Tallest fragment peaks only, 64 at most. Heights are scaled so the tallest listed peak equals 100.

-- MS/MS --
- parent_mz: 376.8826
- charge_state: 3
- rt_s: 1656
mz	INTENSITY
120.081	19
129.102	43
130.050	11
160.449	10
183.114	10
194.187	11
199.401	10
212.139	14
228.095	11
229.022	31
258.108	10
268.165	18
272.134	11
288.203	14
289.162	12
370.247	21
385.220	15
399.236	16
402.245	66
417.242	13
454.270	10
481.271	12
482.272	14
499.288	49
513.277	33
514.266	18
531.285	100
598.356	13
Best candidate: KLQEVEIRN
ID confidence: firm, 99%
Modifications: none
Monoisotopic mass: 1127.6299 Da
Precursor mass error: -3.5 ppm
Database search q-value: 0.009
Source protein: Homer protein homolog 1 (HOMER1, Q86YM7)
Species: Homo sapiens
Measured neutral mass: 1127.626 Da
Residues the ladder does not order: K1-Q3, R8-N9
Fragment ions: QE internal at 258.108 | y(2)-NH3 at 272.134 | y(2) at 289.162 | b(3) at 370.247 | y(3)-NH3 at 385.220 | EIR internal at 399.236 | y(3) at 402.245 | b(4)-H2O at 481.271 | b(4) at 499.288 | y(4)-H2O at 513.277 | y(4)-NH3 at 514.266 | y(4) at 531.285 | b(5) at 598.356

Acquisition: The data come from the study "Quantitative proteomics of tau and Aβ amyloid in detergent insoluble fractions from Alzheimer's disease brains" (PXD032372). The sample was obtained from Homo sapiens. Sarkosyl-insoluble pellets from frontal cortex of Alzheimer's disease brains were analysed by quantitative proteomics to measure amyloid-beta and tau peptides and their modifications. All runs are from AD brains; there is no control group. Sample details: material: frontal cortex; clinical group: Alzheimer's disease. Protease used: Lys-N. Data were collected with HCD fragmentation on Orbitrap Eclipse.